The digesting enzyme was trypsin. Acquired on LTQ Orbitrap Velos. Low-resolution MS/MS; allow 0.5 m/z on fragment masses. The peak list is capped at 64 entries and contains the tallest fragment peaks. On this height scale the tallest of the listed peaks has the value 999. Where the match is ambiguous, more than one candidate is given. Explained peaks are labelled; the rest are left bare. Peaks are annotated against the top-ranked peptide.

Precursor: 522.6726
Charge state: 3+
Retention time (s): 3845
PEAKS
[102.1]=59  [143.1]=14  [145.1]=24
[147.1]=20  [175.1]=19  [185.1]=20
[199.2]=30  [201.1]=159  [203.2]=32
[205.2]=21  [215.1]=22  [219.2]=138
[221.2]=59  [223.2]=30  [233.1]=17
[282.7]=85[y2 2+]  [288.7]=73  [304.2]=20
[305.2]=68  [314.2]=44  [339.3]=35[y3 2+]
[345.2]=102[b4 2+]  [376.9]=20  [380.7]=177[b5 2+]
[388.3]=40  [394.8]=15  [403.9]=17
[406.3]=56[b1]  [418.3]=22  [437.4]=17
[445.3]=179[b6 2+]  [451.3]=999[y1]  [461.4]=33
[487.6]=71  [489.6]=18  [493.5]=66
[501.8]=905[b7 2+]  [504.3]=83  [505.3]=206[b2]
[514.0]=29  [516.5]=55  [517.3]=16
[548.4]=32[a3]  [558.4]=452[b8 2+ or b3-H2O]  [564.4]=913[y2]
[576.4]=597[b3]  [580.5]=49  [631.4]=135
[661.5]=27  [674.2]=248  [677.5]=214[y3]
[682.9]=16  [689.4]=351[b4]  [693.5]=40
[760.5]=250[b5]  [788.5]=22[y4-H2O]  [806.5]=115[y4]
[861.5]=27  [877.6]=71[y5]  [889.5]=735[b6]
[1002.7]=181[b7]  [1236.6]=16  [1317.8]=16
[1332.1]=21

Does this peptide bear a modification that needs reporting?
Yes. What should be reported: an iTRAQ 8-plex tag on the N-terminus and an iTRAQ 8-plex tag on K9.

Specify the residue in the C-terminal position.
Lysine (K).

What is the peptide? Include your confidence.
(+304.21)-TVAIAEIIK(+304.21) (confidence 99%)

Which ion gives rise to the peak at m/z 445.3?
Ion b6 2+ is the peak at m/z 445.3: the first 6 residues (TVAIAE), charge 2+.

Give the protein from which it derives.
DNA/RNA-binding protein Alba-like domain-containing protein (CK203_050723, A0A438H8F9), residues 125 to 133 (other genes whose proteins hold it: 2).

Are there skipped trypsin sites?
Zero.

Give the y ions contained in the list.
y1, y2, y3, y4 and y5.